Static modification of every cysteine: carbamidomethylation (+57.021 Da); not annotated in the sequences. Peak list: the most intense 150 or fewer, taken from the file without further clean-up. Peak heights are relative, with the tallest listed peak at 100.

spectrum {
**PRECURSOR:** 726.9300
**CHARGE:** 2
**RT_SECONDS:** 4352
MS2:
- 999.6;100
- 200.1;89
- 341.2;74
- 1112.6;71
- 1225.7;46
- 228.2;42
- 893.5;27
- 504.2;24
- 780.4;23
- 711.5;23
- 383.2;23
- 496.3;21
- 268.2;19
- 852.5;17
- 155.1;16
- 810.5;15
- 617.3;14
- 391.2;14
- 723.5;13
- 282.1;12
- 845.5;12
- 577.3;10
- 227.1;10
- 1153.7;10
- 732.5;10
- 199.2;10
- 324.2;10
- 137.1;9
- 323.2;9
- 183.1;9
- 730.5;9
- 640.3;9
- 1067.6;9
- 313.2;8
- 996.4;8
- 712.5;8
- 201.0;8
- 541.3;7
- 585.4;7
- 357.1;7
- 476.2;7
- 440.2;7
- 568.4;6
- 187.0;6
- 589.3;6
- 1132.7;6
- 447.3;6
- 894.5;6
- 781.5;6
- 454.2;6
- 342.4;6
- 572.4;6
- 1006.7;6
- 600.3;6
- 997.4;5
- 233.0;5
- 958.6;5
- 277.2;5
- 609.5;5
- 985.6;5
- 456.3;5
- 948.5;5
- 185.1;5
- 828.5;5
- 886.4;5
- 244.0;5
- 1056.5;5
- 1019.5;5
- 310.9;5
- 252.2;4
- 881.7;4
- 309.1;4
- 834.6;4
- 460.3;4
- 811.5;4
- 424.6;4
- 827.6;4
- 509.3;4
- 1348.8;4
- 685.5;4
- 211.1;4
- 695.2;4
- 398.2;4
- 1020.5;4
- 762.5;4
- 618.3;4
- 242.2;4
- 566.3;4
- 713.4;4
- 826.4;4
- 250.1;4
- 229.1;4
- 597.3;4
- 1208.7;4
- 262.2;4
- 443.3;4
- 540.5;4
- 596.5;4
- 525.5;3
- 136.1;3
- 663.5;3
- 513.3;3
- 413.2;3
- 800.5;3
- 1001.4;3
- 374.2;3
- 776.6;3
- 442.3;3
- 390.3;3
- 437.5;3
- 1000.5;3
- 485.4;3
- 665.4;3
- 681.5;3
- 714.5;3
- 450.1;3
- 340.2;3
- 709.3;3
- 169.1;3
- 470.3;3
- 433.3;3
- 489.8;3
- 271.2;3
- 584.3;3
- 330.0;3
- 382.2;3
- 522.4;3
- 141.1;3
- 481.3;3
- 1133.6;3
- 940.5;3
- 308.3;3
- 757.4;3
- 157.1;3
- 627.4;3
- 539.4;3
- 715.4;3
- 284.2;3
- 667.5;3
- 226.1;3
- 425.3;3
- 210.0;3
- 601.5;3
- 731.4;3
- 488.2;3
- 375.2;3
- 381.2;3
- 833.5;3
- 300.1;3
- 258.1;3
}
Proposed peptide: NLLIFENLIDLK[Label:13C(6)15N(2)]
P(correct): 99%
Other contenders: none in contention
Modifications: a heavy SILAC label on K12
Mass error: -1.7 ppm
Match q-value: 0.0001
Source protein: DNA-dependent protein kinase catalytic subunit (PRKDC, P78527)
Precursor neutral mass: 1451.845 Da
Order not fixed by the main ion series: N1-L2
Assigned peaks: 137.1 [y1-H2O] | 155.1 [y1] | 200.1 [a2] | 210.0 [b2-H2O] | 211.1 [b2-NH3] | 228.2 [b2] | 268.2 [y2] | 313.2 [a3] | 323.2 [b3-H2O] | 324.2 [b3-NH3] | 341.2 [b3] | 383.2 [y3] | 454.2 [b4] | 496.3 [y4] | 584.3 [b5-NH3] | 609.5 [y5] | 723.5 [y6] | 730.5 [b6] | 731.4 [b6 13C] | 826.4 [b7-H2O] | 852.5 [y7] | 940.5 [b8-NH3] | 999.6 [y8] | 1000.5 [y8 13C] | 1112.6 [y9] | 1208.7 [y10-NH3] | 1225.7 [y10]

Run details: Sampled organism(s): Homo sapiens. Recorded for this sample: strain: HEK293 Flp-In T-REx; material: whole cell lysate; medium: SILAC DMEM high glucose with 10% dialyzed FBS; time: 72 h after siRNA transfection; silac mix: TRABD siRNA versus non-targeting siRNA. Protease used: trypsin. Instrument: Orbitrap Ascend, HCD. MS2 resolution: low (0.5 m/z tolerance).